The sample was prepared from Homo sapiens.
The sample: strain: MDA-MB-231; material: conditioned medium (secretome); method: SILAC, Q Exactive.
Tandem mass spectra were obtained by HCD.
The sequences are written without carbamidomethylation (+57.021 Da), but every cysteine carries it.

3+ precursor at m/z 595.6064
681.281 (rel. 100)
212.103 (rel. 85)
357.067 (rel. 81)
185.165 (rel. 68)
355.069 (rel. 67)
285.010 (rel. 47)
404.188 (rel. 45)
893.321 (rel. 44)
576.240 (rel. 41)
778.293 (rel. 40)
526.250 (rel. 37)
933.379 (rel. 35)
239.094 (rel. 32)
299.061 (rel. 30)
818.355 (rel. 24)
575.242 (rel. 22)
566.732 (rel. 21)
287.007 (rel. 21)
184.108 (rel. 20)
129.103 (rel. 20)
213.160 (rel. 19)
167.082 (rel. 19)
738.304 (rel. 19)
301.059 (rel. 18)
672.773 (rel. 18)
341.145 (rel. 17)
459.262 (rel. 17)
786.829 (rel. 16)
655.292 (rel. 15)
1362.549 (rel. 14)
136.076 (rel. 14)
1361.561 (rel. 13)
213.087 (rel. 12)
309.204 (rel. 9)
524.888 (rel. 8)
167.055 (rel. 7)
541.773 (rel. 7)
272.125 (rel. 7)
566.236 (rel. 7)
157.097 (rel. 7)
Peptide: LVPNPDQKDSDGDGRGD - high, 99%
Mods: none
Calculated monoisotopic mass: 1783.7973 Da
Mass error: +0.0 ppm
Measured neutral mass: 1783.797 Da
Order not fixed by the main ion series: L1-V2, P5-D6, Q7-K8, S10-D11, G12-D13, G14-D17
Fragment assignments: 681.28 [y13^2]; 212.10 [PN internal]; 185.17 [a2]; 404.19 [y4]; 893.32 [y9]; 576.24 [y6]; 778.29 [y8]; 575.24 [y11^2]; 566.73 [y11-NH3^2]; 184.11 [PN-CO internal]; 213.16 [b2]; 738.30 [y14^2]; 672.77 [y13-NH3^2]; 341.15 [PDQ internal]; 786.83 [y15^2]; 1361.56 [y13]; 213.09 [PD internal]; 524.89 [y15^3]; 566.24 [y11-H2O^2]